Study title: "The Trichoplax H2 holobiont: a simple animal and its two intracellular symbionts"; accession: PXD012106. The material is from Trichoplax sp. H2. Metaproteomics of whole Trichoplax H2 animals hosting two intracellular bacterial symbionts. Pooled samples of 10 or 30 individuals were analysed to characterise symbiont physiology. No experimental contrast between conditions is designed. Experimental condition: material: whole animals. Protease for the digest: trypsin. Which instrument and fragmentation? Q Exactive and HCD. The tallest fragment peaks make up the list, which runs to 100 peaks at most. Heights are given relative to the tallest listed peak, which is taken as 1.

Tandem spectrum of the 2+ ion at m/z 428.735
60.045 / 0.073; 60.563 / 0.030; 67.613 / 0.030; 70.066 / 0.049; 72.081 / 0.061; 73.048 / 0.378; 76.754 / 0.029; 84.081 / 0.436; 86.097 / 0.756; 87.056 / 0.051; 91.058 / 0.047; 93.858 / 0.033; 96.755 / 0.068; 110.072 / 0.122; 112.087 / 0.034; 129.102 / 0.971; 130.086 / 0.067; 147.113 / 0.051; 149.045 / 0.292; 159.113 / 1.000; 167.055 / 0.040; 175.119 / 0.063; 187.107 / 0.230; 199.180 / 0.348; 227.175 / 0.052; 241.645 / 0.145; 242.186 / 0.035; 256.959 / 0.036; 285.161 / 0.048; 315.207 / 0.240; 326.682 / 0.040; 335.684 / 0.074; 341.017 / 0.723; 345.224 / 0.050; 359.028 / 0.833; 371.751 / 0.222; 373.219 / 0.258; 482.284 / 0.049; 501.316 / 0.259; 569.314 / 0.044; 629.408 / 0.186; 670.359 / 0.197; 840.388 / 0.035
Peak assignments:
- y1+ +R, 175.12
- y3+ +VA, 345.22
- y4+ +H, 482.28
- y4++, 241.65
- y5+ +S, 569.31
- y5++, 285.16
- y6+ +T, 670.36
- y6++, 335.68
- b2+ +SV, 187.11
- y6-H2O++, 326.68
- a1+, 60.05
- a2+, 159.11
- immonium V, 72.08
- immonium H, 110.07
- immonium R-NH3, 112.09
Top hit: SVTSHVAR (confident)
Monoisotopic mass: 855.4563 Da
Share of listed intensity explained: 25%
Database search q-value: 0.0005
Source protein: Dyp-type peroxidase (TRIADDRAFT_20245, B3RLX2)
Protein positions: 205-212
Residues the ladder does not order: S1-V2, V6-A7